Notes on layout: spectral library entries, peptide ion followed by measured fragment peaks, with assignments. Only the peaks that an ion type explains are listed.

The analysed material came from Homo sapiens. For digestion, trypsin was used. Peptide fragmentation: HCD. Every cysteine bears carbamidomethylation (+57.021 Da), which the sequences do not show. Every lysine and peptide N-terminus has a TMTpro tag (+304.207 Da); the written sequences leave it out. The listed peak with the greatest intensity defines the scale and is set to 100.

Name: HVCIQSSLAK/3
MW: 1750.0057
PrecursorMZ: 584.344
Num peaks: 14
110.071 100 Imm-H
221.642 5 b1++
305.215 41 intact tag
351.191 31 b3++
407.734 6 b4++
414.280 7 a1
442.274 35 b1
451.321 94 y1
471.764 5 b5++
522.360 26 y2
541.342 19 b2
701.373 13 b3
722.476 6 y4
809.505 5 y5
How sure: 99%

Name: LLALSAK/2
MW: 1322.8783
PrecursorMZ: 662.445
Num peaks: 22
185.128 4 LA internal
201.123 3 LS internal
305.215 48 intact tag
390.304 35 a1
418.299 100 b1
451.321 74 y1
503.388 7 a2
522.358 33 y2
531.383 66 b2
574.425 6 a3
602.420 81 b3
609.389 60 y3
687.508 8 a4
715.504 50 b4
722.473 37 y4
784.523 9 b5-H2O
793.511 36 y5
802.535 31 b5
845.576 3 a6
855.562 12 b6-H2O
873.572 10 b6
906.594 38 y6
How sure: 99%